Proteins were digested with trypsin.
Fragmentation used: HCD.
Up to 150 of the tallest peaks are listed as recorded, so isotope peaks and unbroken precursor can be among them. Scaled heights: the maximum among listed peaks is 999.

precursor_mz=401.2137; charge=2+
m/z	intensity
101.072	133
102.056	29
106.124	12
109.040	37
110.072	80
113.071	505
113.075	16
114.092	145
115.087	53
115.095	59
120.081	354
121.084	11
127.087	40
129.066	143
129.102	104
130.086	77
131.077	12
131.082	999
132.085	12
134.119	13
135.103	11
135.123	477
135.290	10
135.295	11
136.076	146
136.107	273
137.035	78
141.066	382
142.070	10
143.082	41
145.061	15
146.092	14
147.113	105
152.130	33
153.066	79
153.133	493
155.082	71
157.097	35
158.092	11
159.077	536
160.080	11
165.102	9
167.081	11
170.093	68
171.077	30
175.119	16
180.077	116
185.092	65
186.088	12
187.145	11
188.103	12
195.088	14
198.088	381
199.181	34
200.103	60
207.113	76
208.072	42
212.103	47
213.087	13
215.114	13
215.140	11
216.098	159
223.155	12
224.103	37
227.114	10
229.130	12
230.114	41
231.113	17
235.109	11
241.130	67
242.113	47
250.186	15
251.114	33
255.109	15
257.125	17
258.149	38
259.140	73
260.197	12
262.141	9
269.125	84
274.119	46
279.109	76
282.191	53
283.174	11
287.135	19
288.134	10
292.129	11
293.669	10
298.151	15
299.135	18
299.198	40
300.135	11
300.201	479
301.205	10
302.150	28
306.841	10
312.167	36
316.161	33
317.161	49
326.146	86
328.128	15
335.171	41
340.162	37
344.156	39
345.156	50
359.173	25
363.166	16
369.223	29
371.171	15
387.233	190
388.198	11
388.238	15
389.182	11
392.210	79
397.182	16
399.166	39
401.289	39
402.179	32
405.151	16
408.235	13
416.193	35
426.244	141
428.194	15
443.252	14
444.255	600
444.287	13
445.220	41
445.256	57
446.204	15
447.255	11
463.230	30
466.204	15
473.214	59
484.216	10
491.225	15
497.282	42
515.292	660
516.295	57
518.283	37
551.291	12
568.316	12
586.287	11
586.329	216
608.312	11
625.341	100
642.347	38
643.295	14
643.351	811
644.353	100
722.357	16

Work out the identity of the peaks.
y1 +K(+6) = 153.133; y2 +F = 300.201; y3 +S = 387.233; y4 +G = 444.255; y5 +A = 515.292; y5^2 = 258.149; y6 +A = 586.329; y6^2 = 293.669; y7 +G = 643.351; b2 +GT = 159.077; b3 +G = 216.098; b4 +A = 287.135; y1-18 = 135.123; y1-17 = 136.107; y2-18 = 282.191; y2-17 = 283.174; y3-18 = 369.223; y4-18 = 426.244; y5-18 = 497.282; y6-18 = 568.316; y7-18 = 625.341; b2-18 = 141.066; b3-18 = 198.088; b4-18 = 269.125; b5-18 = 340.162; b6-18 = 397.182; b7-18 = 484.216; a2 = 131.082; a3 = 188.103; a4 = 259.140; prec-18^2 = 392.210; internal-GA-28 = 101.072; internal-AA-28 = 115.087; internal-GA = 129.066; internal-AA = 143.082; internal-GS = 145.061; internal-GAA = 200.103; internal-SF-28 = 207.113; internal-TGA-18 = 212.103; internal-TGA = 230.114; internal-SF = 235.109; internal-GAAG = 257.125; internal-GSF-18 = 274.119; internal-GSF = 292.129; internal-AGSF = 363.166; immonium F = 120.081; immonium F iso1 = 121.084; a2 iso1 = 132.085; b2-18 iso1 = 142.070; b2 iso1 = 160.080; y2 iso1 = 301.205; y3 iso1 = 388.238; y4 iso1 = 445.256; y5 iso1 = 516.295; y7 iso1 = 644.353

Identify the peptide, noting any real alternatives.
#1 GTGAAGSFK(+6) (very high)

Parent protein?
Histone H1.1 (H1-1, P43275), residues 100 to 108.

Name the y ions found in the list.
y1, y2, y3, y4, y5, y6 and y7.